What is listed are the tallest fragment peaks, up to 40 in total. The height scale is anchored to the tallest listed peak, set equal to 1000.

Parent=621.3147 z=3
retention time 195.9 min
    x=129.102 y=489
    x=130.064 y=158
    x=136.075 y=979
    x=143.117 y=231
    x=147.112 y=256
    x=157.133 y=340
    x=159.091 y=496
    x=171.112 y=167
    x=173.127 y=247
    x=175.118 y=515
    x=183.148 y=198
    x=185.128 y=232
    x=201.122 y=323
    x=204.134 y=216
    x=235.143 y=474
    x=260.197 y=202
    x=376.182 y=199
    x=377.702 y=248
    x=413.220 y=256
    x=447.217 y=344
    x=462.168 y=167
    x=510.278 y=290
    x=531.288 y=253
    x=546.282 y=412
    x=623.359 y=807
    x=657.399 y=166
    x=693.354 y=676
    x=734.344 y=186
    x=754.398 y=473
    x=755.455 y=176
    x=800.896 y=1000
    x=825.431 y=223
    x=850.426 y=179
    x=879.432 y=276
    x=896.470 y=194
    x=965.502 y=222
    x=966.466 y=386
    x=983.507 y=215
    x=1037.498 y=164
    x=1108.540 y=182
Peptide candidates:
1. RNPAALMAASWFVAGDGK (prob. 0.99)
Formula: C83H128N24O23S
Calculated monoisotopic mass: 1860.9305 Da
Mass error: -4.4 ppm
Intensity explained: 60%
Neutral mass: 1860.922 Da
Stretches of unproven order: R1-A5, G15-D16
Labelled peaks: 129.102 [y1-H2O] | 143.117 [internal VA-CO] | 147.112 [y1] | 157.133 [internal AL-CO] | 159.091 [immonium W] | 171.112 [internal VA] | 185.128 [internal AL] | 204.134 [y2] | 376.182 [y4] | 377.702 [b7^2] | 413.220 [b8^2] | 447.217 [y5] | 510.278 [b5] | 546.282 [y6] | 623.359 [b6] | 693.354 [y7] | 754.398 [b7] | 825.431 [b8] | 879.432 [y8] | 896.470 [b9] | 965.502 [b10-H2O] | 966.466 [y9] | 983.507 [b10] | 1037.498 [y10] | 1108.540 [y11]

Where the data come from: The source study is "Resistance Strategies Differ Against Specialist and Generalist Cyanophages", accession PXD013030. Recorded for this sample: organism: Synechococcus; treatment: cyanophage infection. For digestion, trypsin was used. Acquisition details: instrument Q Exactive, fragmentation HCD.